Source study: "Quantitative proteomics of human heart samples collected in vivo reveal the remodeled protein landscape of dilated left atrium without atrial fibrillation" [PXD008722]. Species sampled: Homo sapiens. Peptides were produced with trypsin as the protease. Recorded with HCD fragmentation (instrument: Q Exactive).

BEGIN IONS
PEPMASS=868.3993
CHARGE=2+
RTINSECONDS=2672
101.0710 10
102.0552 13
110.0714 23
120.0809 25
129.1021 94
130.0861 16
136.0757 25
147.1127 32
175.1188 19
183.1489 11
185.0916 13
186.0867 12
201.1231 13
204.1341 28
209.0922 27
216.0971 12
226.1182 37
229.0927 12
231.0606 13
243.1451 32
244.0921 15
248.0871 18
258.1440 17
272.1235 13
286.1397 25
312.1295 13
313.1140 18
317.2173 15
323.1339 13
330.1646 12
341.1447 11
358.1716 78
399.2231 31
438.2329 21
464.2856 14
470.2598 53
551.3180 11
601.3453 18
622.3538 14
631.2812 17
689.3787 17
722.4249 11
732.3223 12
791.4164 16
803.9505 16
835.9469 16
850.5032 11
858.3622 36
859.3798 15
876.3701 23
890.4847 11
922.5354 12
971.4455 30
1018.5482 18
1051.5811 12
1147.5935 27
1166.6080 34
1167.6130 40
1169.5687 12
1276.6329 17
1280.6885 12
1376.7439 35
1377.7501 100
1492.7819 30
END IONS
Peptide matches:
1. ESNEEEQVW(kyn)HFLGK: 0.90
Modifications: oxidation to kynurenine on W9
Chemical formula: C76H110N20O27
Mass error: -0.5 ppm
Intensity explained: 27%
Bond coverage: 10 of 13
Protein: Inorganic pyrophosphatase 2, mitochondrial (PPA2, Q9H2U2)
Neutral mass: 1734.784 Da
Identified fragments: imm(Q) at 101.0710, a1 at 102.0552, imm(H) at 110.0714, imm(F) at 120.0809, y1-H2O at 129.1021, y1-NH3 at 130.0861, y1 at 147.1127, y2 at 204.1341, b3-H2O at 313.1140, y3 at 317.2173, y4 at 464.2856, y5 at 601.3453, y6 at 791.4164, y7 at 890.4847, y8 at 1018.5482, y9 at 1147.5935, y10 at 1276.6329